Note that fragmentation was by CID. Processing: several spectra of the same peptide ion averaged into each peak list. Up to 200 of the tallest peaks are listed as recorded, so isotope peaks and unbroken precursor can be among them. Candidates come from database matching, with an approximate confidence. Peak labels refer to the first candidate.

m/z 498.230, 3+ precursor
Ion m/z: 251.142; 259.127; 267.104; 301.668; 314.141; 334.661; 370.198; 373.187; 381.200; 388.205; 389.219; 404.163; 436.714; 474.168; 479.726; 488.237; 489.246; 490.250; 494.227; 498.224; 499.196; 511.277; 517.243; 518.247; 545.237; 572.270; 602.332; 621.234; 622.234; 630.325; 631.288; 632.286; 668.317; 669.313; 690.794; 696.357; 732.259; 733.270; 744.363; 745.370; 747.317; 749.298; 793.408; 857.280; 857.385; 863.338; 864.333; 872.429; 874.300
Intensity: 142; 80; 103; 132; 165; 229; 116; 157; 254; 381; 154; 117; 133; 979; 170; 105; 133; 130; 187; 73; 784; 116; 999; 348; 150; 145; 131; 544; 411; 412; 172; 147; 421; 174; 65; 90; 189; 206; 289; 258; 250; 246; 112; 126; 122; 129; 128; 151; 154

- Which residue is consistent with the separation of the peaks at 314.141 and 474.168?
  Gap: 160.027 | Match: cysteine (C) with carbamidomethylation | Residue mass: 160.031

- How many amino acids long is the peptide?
  Residues: 12.

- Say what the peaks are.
  314.141 (y3); 474.168 (y4); 621.234 (y5); 749.298 (y6); 863.338 (y7); 251.142 (b2); 388.205 (b3); 517.243 (b4); 259.127 (b4^2+); 630.325 (b5); 744.363 (b6); 872.429 (b7); 436.714 (b7^2+); 732.259 (y6-17); 370.198 (b3-18); 489.246 (a4); 602.332 (a5); 498.224 (precursor^3+); 267.104 (internal-HE); 404.163 (internal-HHE); 494.227 (internal-HEIN); 518.247 (b4 iso1); 622.234 (y5 iso1); 745.370 (b6 iso1); 864.333 (y7 iso1)

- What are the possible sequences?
  IHHEINQFC[Carbamidomethyl]SAH
ID confidence: almost certain

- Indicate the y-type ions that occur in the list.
  y3, y4, y5, y6 and y7.

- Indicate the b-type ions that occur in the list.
  b2, b3, b4, b5, b6 and b7.